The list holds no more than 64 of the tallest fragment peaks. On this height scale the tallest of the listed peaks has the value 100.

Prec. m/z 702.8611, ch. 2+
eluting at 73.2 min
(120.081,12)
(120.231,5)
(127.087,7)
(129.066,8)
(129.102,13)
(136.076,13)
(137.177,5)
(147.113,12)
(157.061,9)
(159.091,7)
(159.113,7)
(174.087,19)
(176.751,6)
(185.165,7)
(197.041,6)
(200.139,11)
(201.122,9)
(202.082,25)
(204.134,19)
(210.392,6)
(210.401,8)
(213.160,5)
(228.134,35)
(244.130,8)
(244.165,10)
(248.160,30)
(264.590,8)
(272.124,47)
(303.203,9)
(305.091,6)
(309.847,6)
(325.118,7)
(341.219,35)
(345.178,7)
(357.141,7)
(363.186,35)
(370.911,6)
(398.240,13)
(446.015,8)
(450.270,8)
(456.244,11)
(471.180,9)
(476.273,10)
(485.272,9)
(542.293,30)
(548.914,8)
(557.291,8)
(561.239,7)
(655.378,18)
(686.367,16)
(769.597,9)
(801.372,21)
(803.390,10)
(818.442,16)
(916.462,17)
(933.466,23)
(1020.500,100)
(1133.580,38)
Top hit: GDVLSDYIGSGPPK (90%)
Mods: none; Intensity explained: 50%; Bonds covered: 11 of 13; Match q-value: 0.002; Taxon: Apis mellifera; Neutral mass: 1403.708 Da; Residues the ladder does not order: G1-V3
Fragment assignments:
129.102: y1-H2O
136.076: Imm-Y
147.113: y1
185.165: internal VL-CO
201.122: internal LS
202.082: internal GSG
213.160: internal VL
244.130: a3
244.165: y2
272.124: b3
341.219: y3
398.240: y4
485.272: y5
542.293: y6
655.378: y7
818.442: y8
933.466: y9
1020.500: y10
1133.580: y11

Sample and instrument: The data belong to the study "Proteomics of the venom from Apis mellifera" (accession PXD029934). The specimen is from Apis mellifera. Proteo-transcriptomic and comparative genomic study of the origin of bee venom genes across hymenopteran genomes. This dataset holds a single shotgun proteomics run of crude honeybee venom used to validate transcriptome-predicted venom proteins. Recorded for this sample: material: crude venom. The digestion used trypsin. MS used: Q Exactive HF-X.